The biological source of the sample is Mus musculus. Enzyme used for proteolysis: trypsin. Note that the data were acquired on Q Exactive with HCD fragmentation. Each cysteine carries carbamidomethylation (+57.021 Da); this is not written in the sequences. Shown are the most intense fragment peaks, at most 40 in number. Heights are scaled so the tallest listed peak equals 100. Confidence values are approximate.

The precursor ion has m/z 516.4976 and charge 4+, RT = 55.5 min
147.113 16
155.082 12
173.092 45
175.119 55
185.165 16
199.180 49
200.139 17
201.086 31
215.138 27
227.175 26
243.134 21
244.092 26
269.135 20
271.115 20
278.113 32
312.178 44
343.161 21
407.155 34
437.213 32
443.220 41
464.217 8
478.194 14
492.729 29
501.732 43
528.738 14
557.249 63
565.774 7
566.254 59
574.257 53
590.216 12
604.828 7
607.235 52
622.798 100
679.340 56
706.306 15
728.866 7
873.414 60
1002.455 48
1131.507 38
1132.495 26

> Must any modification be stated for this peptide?
Yes. Present: a diglycine remnant of ubiquitin on K12.

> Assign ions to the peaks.
175.119 y_1 +R | 312.178 y_2 +H | 443.220 y_3 +M | 574.257 y_4 +M | 873.414 y_6 +GK(gg) | 437.213 y_6++ | 1002.455 y_7 +E | 501.732 y_7++ | 1131.507 y_8 +E | 566.254 y_8++ | 622.798 y_9++ +L | 679.340 y_10++ +L | 728.866 y_11++ +V | 201.086 b_2 +AE | 478.194 b_4 +YN | 607.235 b_5 +E | 706.306 b_6 +V | 492.729 y_7-H2O++ | 557.249 y_8-H2O++ | 590.216 b_5-NH3 | 173.092 a_2 | 199.180 int. LL-CO | 215.138 int. LE-CO | 227.175 int. LL | 243.134 int. LE | 244.092 int. NE | 278.113 int. YN | 343.161 int. NEV | 407.155 int. EYN

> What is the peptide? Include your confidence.
AEYNEVLLEEGK(gg)MMHR - 0.99

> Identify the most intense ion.
m/z 622.798 is due to y_9++, that is, the last 9 residues (LEEGKMMHR), charge 2+.